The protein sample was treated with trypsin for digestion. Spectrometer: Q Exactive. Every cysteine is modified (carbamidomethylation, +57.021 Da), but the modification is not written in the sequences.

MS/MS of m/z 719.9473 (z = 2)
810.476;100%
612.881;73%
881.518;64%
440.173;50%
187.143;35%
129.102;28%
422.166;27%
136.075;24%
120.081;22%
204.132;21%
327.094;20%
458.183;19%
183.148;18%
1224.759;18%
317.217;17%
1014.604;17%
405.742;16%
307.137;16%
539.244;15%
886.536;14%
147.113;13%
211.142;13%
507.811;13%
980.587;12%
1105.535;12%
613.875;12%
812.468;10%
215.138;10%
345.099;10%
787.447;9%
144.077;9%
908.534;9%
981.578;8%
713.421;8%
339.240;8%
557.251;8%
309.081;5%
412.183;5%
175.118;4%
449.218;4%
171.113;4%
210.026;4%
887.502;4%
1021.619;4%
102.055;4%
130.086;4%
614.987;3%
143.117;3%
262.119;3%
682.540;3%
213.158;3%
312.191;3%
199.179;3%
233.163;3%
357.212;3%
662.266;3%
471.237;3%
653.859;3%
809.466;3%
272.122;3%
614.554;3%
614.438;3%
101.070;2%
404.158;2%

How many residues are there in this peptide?
13 residues.

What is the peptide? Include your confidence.
TLPIKVEEIVLGK
Assignment confidence: 0.99

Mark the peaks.
147.113 -> y1, 204.132 -> y2, 317.217 -> y3, 787.447 -> y7, 886.536 -> y8, 1014.604 -> y9, 507.811 -> y9 2+, 1224.759 -> y11, 612.881 -> y11 2+, 215.138 -> b2, 312.191 -> b3, 129.102 -> y1-H2O, 130.086 -> y1-NH3, 187.143 -> a2, 339.240 -> int PIK, 357.212 -> int KVE, 102.055 -> imm. E

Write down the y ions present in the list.
y1, y2, y3, y7, y8, y9 and y11.

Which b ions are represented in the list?
b2 and b3.

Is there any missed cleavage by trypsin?
1; cleavage was missed after K5.